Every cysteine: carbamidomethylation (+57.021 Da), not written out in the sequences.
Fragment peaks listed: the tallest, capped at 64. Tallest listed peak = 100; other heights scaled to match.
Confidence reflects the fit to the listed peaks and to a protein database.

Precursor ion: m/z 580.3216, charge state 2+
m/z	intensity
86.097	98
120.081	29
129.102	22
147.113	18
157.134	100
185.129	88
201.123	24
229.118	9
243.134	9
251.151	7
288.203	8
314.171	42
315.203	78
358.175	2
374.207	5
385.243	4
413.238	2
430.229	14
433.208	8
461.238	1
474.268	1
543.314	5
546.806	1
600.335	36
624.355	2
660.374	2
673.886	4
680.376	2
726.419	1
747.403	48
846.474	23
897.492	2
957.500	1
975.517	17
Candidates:
* ALEVFGLDPAK (99%)
Molecular formula: C54H86N12O16
Calculated mass: 1158.6285 Da
Cleavages seen: 8 of 10
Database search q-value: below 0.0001
Protein match: Serine hydroxymethyltransferase (mel-32, P50432)
Neutral mass: 1158.629 Da
Residues whose order the peaks leave open: A1-L2, P9-A10
What each peak is: 147.113 = y1 +K | 315.203 = y3 +PA | 430.229 = y4 +D | 543.314 = y5 +L | 600.335 = y6 +G | 747.403 = y7 +F | 374.207 = y7++ | 846.474 = y8 +V | 975.517 = y9 +E | 185.129 = b2 +AL | 314.171 = b3 +E | 413.238 = b4 +V | 129.102 = y1-H2O | 201.123 = y2-NH3 | 957.500 = y9-H2O | 157.134 = a2 | 385.243 = a4 | 229.118 = int. EV | 243.134 = int. LE | 433.208 = int. EVFG | 86.097 = L/I immonium | 120.081 = F immonium

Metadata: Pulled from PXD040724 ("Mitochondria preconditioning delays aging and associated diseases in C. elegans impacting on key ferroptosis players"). The sample derives from Caenorhabditis elegans. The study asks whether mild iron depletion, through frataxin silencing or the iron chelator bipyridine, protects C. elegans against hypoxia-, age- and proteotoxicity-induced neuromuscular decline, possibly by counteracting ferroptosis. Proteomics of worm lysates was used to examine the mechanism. Experimental condition: material: whole worms; extract: tryptic digest of worm lysate. Protease used: trypsin. Recorded on Q Exactive.